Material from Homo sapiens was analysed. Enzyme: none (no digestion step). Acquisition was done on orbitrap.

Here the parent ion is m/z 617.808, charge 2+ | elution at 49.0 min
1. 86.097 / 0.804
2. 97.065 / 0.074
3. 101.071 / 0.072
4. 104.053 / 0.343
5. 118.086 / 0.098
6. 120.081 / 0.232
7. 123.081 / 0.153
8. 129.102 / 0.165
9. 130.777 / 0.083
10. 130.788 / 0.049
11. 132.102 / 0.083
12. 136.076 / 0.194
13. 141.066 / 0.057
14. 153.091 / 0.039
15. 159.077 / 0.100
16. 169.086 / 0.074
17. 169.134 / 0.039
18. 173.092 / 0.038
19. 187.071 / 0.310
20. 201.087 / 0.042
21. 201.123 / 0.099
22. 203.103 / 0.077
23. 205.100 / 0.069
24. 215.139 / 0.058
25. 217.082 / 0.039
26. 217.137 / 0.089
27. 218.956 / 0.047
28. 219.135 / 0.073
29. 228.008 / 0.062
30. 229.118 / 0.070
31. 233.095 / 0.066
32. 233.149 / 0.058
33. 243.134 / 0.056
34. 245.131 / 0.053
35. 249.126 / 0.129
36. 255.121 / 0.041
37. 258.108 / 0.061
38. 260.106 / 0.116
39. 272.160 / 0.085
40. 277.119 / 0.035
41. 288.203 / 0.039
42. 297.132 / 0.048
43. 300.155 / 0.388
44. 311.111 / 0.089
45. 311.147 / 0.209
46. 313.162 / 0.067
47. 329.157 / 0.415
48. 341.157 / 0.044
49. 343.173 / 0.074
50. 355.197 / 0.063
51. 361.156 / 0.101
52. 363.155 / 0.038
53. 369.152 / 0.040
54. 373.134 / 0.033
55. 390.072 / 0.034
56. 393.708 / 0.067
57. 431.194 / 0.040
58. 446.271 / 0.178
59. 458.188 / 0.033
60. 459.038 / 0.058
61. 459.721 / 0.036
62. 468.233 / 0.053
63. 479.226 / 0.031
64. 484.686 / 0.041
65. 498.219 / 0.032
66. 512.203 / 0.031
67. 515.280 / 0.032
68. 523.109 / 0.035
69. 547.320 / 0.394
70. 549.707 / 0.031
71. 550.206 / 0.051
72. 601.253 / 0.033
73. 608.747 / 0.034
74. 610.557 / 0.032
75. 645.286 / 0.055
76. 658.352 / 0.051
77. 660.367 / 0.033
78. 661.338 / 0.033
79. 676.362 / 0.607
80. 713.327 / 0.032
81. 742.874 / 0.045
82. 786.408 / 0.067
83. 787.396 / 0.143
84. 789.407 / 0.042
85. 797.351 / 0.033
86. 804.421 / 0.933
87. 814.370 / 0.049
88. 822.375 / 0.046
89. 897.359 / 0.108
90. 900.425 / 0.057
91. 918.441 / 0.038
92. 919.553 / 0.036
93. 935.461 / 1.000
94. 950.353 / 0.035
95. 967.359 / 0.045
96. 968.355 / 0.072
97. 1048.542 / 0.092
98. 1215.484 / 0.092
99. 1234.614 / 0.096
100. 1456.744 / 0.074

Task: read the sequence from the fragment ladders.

Precursor m/z 617.808 at 2+ works out to 1233.601 Da neutral mass.

Series: y; read from: C-terminus; start: water plus a proton (19.018):
y1 132.102: +113.084 = L/I
y2 288.203: +156.101 = R
y4 446.271: +158.068 = a gap, perhaps A + S, or G + T
y5 547.320: +101.049 = T
y6 676.362: +129.042 = E
y7 804.421: +128.059 = Q
y8 935.461: +131.040 = M
y9 1048.542: +113.081 = L/I
From the last y ion to the whole peptide (MH+): 186.07 = a gap, perhaps W, or A + D, or E + G

The b ladder begins at 1.007 (a proton) and is read from the N-terminus:
b ion 187.071: +186.064 = a gap, perhaps W, or A + D, or E + G
b ion 300.155: +113.084 = L/I
b ion 431.194: +131.039 = M

What the steps support is [gap 186.064]LMQET[gap 158.068]RL; they leave the rest open. I and L are not distinguished.

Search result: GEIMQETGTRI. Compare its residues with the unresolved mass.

GE weighs 186.064, for the gap of 186.064.
GT weighs 158.069, for the gap of 158.068.
The peptide's calculated mass is 1233.602 Da.

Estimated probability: 0.99
Peak identities:
y1: 132.102
y2: 288.203
y4: 446.271
y5: 547.320
y6: 676.362
y7: 804.421
y8: 935.461
y8++: 468.233
y9: 1048.542
b2: 187.071
b3: 300.155
b4: 431.194
y6-H2O: 658.352
y7-H2O: 786.408
y7-NH3: 787.396
y7-H2O++: 393.708
y8-NH3: 918.441
y8-NH3++: 459.721
a2: 159.077
a3: 272.160
p: 1234.614
int EI-CO: 215.139
int IM-CO: 217.137
int EI: 243.134
int IM: 245.131
int QE: 258.108
int MQ: 260.106
Imm-L/I: 86.097
Imm-Q: 101.071
Imm-M: 104.053